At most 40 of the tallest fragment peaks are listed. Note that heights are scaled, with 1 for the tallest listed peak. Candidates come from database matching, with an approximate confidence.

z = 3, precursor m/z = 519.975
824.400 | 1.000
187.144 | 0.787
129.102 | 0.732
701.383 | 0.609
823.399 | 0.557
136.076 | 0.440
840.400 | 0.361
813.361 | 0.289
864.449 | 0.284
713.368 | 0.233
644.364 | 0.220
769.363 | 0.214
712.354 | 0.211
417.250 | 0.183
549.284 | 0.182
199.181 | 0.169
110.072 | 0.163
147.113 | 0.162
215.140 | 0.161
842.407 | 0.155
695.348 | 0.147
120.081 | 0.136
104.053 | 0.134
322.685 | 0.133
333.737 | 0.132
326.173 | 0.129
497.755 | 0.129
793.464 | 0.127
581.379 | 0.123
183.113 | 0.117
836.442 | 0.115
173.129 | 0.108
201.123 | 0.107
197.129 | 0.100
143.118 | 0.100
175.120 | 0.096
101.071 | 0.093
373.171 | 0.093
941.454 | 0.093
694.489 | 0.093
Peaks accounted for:
* 147.113 = y1
* 644.364 = y6
* 322.685 = y6^2
* 701.383 = y7
* 864.449 = y8
* 129.102 = b2^2
* 581.379 = b5
* 136.076 = Y immonium
Candidate sequences: {"KKPLNIYGPAETVK": 0.90}
PTMs: none
Calculated mass: 1556.8926 Da
Matched intensity: 29%
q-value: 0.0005
Order taken from the database: P3-N5, P9-V13

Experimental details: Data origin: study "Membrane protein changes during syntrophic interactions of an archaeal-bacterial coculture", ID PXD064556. The study covers Nitratidesulfovibrio vulgaris str. Hildenborough and Methanococcus maripaludis S2. Recorded for this sample: treatment: monoculture; material: whole cells; medium: CCMA medium, anaerobic, 37 °C; time: stationary phase. Proteins were digested with trypsin. Instrument: Orbitrap Exploris 480; fragmentation: HCD.